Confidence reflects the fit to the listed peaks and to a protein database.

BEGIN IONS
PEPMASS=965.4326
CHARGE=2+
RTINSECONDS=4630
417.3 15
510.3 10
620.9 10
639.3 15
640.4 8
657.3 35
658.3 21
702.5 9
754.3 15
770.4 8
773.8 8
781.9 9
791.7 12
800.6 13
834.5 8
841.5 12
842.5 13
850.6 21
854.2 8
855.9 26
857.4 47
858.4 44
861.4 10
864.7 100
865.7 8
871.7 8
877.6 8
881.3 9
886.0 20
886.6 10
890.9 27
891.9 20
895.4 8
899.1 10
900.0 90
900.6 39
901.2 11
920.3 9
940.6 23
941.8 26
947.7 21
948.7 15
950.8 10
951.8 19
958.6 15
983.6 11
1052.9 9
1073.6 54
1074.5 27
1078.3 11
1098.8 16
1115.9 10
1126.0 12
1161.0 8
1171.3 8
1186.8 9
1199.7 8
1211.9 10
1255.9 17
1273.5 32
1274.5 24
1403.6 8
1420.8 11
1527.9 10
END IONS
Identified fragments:
857.4	y8
1273.5	y12
1420.8	y13
510.3	b5
657.3	b6
754.3	b7
958.6	b9
1073.6	b10
1527.9	b14
864.7	b16^2+
900.0	b17^2+
1403.6	y13-NH3
639.3	b6-H2O
640.4	b6-H2O isotope
1074.5	b10 isotope
1274.5	y12 isotope
First choice: GSIHDFPGFDPNQDAEAL
Estimated confidence: 90%
PTMs: none
Molecular formula: C85H120N22O30
Theoretical neutral mass: 1928.8541 Da
Explained intensity: 42%
Backbone bonds with an ion: 8 of 17
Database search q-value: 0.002
From protein: Annexin A6 (ANXA6, P08133)
Location: 12-29
Protein's organism: Homo sapiens
Measured neutral mass: 1928.851 Da
Peptide ends: one end was not made by the enzyme

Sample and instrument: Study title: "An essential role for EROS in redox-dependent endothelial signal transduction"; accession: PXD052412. The sample is from Homo sapiens. Recorded for this sample: strain: HUVEC; material: cells. The sample was digested using trypsin. Fragmentation by CID; spectra measured on LTQ Orbitrap Elite. MS2 resolution: low (0.5 m/z tolerance).